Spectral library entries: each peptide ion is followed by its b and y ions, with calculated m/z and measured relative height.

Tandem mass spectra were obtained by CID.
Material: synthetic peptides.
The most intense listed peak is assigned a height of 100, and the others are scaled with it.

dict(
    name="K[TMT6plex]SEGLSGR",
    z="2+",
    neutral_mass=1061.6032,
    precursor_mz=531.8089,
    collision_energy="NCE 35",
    data=[(175.119, 17, "y1"), (216.632, 1, "y4++"), (232.140, 4, "y2"), (245.143, 1, "y5++"), (316.184, 3, "b4++"), (319.172, 5, "y3"), (416.242, 6, "b6++"), (432.257, 12, "y4"), (445.297, 25, "b2"), (489.278, 100, "y5"), (574.340, 53, "b3"), (618.321, 14, "y6"), (631.361, 20, "b4"), (705.353, 4, "y7"), (744.445, 42, "b5"), (831.477, 13, "b6"), (888.499, 33, "b7")]
)

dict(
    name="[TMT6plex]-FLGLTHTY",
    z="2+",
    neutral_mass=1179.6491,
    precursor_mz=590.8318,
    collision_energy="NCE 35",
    data=[(182.081, 2, "y1"), (283.129, 12, "y2"), (377.239, 7, "b1"), (402.716, 9, "y7++"), (420.188, 10, "y3"), (449.771, 40, "b6++"), (490.323, 5, "b2"), (500.295, 100, "b7++"), (521.235, 6, "y4"), (547.344, 6, "b3"), (660.428, 16, "b4"), (691.341, 2, "y6"), (761.476, 37, "b5"), (804.425, 8, "y7"), (898.535, 15, "b6")]
)

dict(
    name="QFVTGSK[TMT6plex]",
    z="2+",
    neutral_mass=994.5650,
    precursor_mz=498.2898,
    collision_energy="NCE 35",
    data=[(276.134, 18, "b2"), (311.192, 12, "y4++"), (360.726, 8, "y5++"), (375.203, 38, "b3"), (376.276, 49, "y1"), (434.260, 3, "y6++"), (463.308, 36, "y2"), (476.250, 16, "b4"), (520.329, 74, "y3"), (533.272, 5, "b5"), (620.304, 8, "b6"), (621.377, 100, "y4"), (720.445, 35, "y5")]
)

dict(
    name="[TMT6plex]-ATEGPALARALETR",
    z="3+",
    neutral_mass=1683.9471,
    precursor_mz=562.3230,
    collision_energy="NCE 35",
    data=[(175.119, 2, "y1"), (276.167, 43, "y2"), (301.207, 2, "b1"), (402.255, 2, "b2"), (405.209, 1, "y3"), (518.293, 3, "y4"), (531.298, 12, "b3"), (548.819, 4, "b9++"), (549.325, 3, "y10++"), (577.836, 13, "y11++"), (584.338, 3, "b10++"), (588.319, 8, "b4"), (589.330, 7, "y5"), (640.880, 10, "b11++"), (642.357, 3, "y12++"), (692.881, 6, "y13++"), (705.401, 100, "b12++"), (755.925, 8, "b13++"), (756.409, 17, "b6"), (869.493, 2, "b7"), (940.530, 1, "b8")]
)